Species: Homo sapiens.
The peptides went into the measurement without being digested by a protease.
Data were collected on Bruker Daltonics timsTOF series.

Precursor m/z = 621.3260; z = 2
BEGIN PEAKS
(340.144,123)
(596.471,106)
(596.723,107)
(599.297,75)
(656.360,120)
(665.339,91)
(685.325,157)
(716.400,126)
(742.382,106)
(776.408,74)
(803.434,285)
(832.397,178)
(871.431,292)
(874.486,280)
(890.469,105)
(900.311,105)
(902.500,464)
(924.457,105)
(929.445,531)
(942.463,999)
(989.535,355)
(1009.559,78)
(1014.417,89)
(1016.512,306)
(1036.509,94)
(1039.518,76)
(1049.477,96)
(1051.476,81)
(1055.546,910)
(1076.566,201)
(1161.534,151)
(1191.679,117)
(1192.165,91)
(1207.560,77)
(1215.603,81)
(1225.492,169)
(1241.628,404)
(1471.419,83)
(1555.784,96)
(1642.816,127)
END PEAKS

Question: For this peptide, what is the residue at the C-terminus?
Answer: It is phenylalanine (F).

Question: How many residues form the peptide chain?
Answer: Residues: 11.

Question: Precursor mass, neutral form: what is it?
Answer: By the relation M = (m/z − 1.00728) × 2, M is 1240.637 Da.

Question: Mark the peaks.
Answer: y3 = 340.144, y6 = 742.382, y7 = 871.431, y8 = 942.463, y9 = 1055.546, b6 = 656.360, b7 = 803.434, b8 = 902.500, b9 = 989.535, b10 = 1076.566, y8-H2O = 924.457, parent = 1241.628

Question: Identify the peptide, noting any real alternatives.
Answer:
- SVIAERFVSSF 0.99

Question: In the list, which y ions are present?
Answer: y3, y6, y7, y8 and y9.